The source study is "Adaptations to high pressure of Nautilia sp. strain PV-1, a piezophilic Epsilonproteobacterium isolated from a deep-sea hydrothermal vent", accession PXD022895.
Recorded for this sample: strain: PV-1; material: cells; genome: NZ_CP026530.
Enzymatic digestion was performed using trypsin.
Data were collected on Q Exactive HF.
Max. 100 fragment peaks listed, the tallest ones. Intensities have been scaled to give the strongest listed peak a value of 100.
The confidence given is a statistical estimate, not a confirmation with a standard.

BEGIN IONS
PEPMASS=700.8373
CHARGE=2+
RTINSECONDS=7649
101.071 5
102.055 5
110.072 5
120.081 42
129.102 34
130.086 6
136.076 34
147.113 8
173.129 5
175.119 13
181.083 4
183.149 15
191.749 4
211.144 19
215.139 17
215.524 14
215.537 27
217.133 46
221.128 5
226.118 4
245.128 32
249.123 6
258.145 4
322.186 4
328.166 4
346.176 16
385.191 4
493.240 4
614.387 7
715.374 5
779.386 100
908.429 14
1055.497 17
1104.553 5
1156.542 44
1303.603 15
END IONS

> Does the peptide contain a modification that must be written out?
No modifications to list.

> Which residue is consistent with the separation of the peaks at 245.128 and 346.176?
Spacing 101.048 -> threonine (T), residue mass 101.048.

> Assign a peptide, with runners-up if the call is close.
PFTFEPYGMGVR, very strong, 99%

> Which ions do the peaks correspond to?
mz,ion
175.119,y1 +R
779.386,y7
908.429,y8 +E
1055.497,y9 +F
1156.542,y10 +T
1303.603,y11 +F
245.128,b2 +PF
346.176,b3 +T
493.240,b4 +F
328.166,b3-H2O
217.133,a2
221.128,int(FT-CO)
249.123,int(FT)
102.055,imm E
120.081,imm F
136.076,imm Y

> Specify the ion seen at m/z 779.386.
You are looking at y7 at m/z 779.386, which corresponds to the last 7 residues (PYGMGVR), charge 1+.

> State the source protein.
Extracellular solute-binding protein, family 3 (NAMH_0588, B9L8P6, Nautilia profundicola), residues 205 to 216.